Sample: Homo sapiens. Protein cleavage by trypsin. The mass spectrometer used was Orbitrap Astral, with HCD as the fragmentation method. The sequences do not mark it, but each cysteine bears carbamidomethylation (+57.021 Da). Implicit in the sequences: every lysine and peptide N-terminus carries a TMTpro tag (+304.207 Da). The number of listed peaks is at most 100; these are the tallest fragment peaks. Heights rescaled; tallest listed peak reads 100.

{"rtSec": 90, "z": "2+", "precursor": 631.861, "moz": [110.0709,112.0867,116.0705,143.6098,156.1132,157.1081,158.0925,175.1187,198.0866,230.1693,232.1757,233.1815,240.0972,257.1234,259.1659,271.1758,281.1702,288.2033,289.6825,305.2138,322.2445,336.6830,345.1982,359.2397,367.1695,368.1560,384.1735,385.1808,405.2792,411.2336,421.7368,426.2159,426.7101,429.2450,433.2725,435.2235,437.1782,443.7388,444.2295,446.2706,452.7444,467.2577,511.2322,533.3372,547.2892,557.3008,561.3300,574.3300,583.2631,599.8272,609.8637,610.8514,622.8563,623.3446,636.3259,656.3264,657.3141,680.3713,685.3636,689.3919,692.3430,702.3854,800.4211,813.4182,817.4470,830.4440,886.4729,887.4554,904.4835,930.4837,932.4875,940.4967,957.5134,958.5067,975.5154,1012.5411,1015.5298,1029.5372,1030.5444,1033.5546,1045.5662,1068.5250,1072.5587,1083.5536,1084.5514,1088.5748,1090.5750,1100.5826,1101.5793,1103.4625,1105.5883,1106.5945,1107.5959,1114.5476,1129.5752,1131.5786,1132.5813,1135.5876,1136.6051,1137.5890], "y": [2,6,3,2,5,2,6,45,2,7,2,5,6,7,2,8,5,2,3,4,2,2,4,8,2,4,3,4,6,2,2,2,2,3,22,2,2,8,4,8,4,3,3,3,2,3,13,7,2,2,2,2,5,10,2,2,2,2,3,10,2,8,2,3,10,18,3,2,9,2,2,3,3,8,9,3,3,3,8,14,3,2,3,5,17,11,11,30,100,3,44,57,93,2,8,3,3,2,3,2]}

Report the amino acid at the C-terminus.
Arginine, written R.

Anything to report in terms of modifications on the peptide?
None to report.

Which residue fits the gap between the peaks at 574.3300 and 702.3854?
For a gap of 128.0554, the match is glutamine (Q), with residue mass 128.0586.

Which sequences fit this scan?
1. QQQQSALR: 99%

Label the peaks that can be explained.
y1 +R (175.1187) | y2 +L (288.2033) | y3 +A (359.2397) | y4 +S (446.2706) | y5 +Q (574.3300) | y6 +Q (702.3854) | y7 +Q (830.4440) | b1 +Q (433.2725) | b2 +Q (561.3300) | b3 +Q (689.3919) | b4 +Q (817.4470) | b5 +S (904.4835) | b6 +A (975.5154) | y1-H2O (157.1081) | y1-NH3 (158.0925) | y2-NH3 (271.1758) | y4-NH3 (429.2450) | y5-NH3 (557.3008) | y6-NH3 (685.3636) | y7-NH3 (813.4182) | b4-NH3 (800.4211) | b5-H2O (886.4729) | b5-NH3 (887.4554) | b6-H2O (957.5134) | a1 (405.2792) | a2 (533.3372) | parent-H2O 2+ (622.8563) | parent-NH3 2+ (623.3446) | internal QQQ (385.1808) | imm R-NH3 (112.0867) | intact tag (305.2138)

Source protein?
Myosin-14 (MYH14, Q7Z406), residues 827 to 834.